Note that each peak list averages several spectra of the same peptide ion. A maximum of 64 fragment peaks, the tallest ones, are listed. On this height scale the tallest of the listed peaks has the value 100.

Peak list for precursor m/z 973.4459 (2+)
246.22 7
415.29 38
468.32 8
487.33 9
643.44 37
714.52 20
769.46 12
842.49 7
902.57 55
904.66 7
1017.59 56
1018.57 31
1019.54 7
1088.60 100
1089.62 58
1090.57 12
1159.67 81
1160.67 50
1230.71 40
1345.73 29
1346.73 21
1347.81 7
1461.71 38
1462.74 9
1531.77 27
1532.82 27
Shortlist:
- ASQQADDAAADTSASAAPAAR 99%
Explained intensity: 89% | Residues whose order the peaks leave open: A1-Q4, A5-D6, T12-S13, S15-A16, A17-A19, A20-R21
Fragment assignments: y2 (246.22), b4 (415.29), y7 (643.44), y8 (714.52), b8-H2O (769.46), y10 (902.57), y11 (1017.59), y11 M+1 (1018.57), y12 (1088.60), y12 M+1 (1089.62), y13 (1159.67), y13 M+1 (1160.67), y14 (1230.71), y15 (1345.73), y15 M+1 (1346.73), b16 (1461.71), b16 M+1 (1462.74), y17 (1531.77)

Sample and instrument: Species sampled: Zea mays. Fragmented by HCD. MS2 resolution: low (0.5 m/z tolerance).